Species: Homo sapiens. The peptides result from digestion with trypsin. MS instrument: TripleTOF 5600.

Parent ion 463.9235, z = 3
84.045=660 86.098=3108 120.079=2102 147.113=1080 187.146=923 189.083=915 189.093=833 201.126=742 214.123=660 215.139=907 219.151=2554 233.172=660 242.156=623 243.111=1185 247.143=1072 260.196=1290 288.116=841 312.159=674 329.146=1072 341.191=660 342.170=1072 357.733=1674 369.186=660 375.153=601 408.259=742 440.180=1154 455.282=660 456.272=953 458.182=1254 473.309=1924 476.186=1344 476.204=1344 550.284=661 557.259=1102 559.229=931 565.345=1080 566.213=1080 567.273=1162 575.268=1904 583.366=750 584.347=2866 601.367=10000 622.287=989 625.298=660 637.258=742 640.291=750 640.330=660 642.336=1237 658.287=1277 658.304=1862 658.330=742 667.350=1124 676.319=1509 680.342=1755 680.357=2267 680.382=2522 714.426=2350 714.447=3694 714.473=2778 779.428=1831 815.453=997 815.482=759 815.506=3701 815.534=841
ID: TSSAEVTIQNVIK [0.99]
Modifications: none | Formula: C59H104N16O22 | Precursor mass error: -1.8 ppm | Backbone bonds with an ion: 7 of 12 | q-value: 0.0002 | Source protein: Adhesion G protein-coupled receptor E5 (ADGRE5, P48960) | Precursor neutral mass: 1388.749 Da | Order not fixed by the main ion series: T1-E5, N10-V11
Fragment ions: 84.05 immonium E-H2O, 86.10 immonium L/I, 147.11 y1, 187.15 internal-TI-CO, 215.14 internal-TI, 243.11 internal-QN, 260.20 y2, 329.15 b4-H2O, 357.73 y6^2, 375.15 internal-SSAE, 408.26 y7^2, 458.18 b5-H2O, 473.31 y4, 476.20 b5, 557.26 b6-H2O, 575.27 b6, 584.35 y5-NH3, 601.37 y5, 658.30 b7-H2O, 676.32 b7, 714.45 y6, 815.51 y7